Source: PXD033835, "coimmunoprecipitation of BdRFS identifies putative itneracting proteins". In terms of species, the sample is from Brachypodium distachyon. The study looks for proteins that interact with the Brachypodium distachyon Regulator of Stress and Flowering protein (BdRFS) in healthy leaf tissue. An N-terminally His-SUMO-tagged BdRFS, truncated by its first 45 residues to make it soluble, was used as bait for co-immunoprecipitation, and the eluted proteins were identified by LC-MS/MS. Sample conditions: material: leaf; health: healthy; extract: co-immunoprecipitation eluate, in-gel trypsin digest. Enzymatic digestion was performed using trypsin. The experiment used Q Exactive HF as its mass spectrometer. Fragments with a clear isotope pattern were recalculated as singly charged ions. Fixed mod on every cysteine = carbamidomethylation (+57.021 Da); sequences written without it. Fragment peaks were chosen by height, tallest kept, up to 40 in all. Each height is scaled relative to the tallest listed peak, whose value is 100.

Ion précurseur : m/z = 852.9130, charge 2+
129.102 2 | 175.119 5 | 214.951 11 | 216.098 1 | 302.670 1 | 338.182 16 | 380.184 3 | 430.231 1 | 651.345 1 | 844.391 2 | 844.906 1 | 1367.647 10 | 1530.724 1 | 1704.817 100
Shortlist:
* (-17.03)-QAKEEAEREIAEYR (confidence 0.60)
Fragment matches: 1704.817 (p) | 338.182 (y2) | 1367.647 (b12) | 175.119 (y1) | 844.391 (p-17^2) | 651.345 (y5) | 1530.724 (b13)